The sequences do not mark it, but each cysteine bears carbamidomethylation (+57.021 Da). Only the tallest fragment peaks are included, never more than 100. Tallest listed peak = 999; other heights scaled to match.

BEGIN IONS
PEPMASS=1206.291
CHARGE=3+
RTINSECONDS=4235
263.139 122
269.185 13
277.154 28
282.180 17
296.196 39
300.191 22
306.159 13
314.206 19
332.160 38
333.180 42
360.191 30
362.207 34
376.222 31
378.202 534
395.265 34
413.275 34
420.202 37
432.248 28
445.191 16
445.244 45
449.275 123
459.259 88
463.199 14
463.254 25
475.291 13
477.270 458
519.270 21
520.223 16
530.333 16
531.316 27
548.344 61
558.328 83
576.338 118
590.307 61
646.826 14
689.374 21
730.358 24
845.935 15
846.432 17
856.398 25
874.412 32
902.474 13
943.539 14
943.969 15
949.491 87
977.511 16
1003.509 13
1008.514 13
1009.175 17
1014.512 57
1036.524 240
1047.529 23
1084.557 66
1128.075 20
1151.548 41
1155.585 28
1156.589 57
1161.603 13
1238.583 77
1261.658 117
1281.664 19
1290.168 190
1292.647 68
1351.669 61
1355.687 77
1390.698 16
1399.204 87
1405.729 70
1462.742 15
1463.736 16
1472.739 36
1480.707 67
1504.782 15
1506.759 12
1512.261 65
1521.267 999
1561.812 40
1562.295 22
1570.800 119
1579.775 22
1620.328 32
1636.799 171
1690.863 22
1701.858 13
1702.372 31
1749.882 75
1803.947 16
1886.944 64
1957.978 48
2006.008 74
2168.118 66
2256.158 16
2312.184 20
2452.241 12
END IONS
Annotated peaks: {"y2 +MR": 306.16, "y3 +N": 420.20, "y4 +V": 519.27, "y5 +A": 590.31, "y6 +V": 689.37, "y8 +PY": 949.49, "y9 +S": 1036.52, "y10 +D": 1151.55, "y11 +S": 1238.58, "y12 +L": 1351.67, "y13 +E": 1480.71, "y14 +V": 1579.78, "y15 +G": 1636.80, "y16 +I": 1749.88, "y17 +H": 1886.94, "y17^2": 943.97, "y18 +A": 1957.98, "y20 +PI": 2168.12, "y20^2": 1084.56, "y21^2 +S": 1128.08, "y22 +G": 2312.18, "y22^2": 1156.59, "y24^2 +PL": 1261.66, "y25^2 +G": 1290.17, "y26^2 +M": 1355.69, "y27^2 +S": 1399.20, "y28^2 +F": 1472.74, "y29^2 +P": 1521.27, "y30^2 +V": 1570.80, "y31^2 +V": 1620.33, "y32^2 +Y": 1701.86, "b3 +TLY": 378.20, "b4 +V": 477.27, "b5 +V": 576.34, "y25-17^2": 1281.66, "y27-17^2": 1390.70, "y28-18^2": 1463.74, "y29-18^2": 1512.26, "y30-17^2": 1562.30, "b3-18": 360.19, "b4-18": 459.26, "b5-18": 558.33, "a4": 449.28, "a5": 548.34, "int(YV)": 263.14, "int(LY)": 277.15, "int(PIA)": 282.18, "int(VVP)": 296.20, "int(PFS)": 332.16, "int(YVV)": 362.21, "int(LYV)": 376.22, "int(ELSD)": 445.19, "int(PFSM)": 463.20, "int(LYVV)": 475.29, "int(PFSMG)": 520.22, "y32^2 iso1": 1702.37}
Ranking: {"TLYVVPFSMGPLGSPIAHIGVELSDSPYVAVNMR": "99%"}
PTMs: none; Matched intensity: 83%; Backbone bonds with an ion: 28 of 33; Source protein: Phosphoenolpyruvate carboxykinase [GTP] (pepck, Q0K5F4); Position in protein: 128-161; Measured neutral mass: 3615.851 Da; Stretches of unproven order: T1-L2, P11-L12, P15-I16, P27-Y28, M33-R34

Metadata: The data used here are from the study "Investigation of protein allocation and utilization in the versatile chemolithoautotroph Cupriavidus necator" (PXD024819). The sample was obtained from Cupriavidus necator H16. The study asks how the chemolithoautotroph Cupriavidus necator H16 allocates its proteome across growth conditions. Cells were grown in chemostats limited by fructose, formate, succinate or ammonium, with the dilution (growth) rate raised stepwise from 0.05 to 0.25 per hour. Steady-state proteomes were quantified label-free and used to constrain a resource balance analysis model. Sample conditions: strain: H16 (DSM 428); genome: GCA_000009285.2; material: whole cells; setting: chemostat steady state; medium: minimal medium, ammonium limitation (fructose carbon source); dilution rate: 0.20 per hour. Protein digestion was performed with trypsin. The mass spectrometer used was Q Exactive HF, with HCD as the fragmentation method.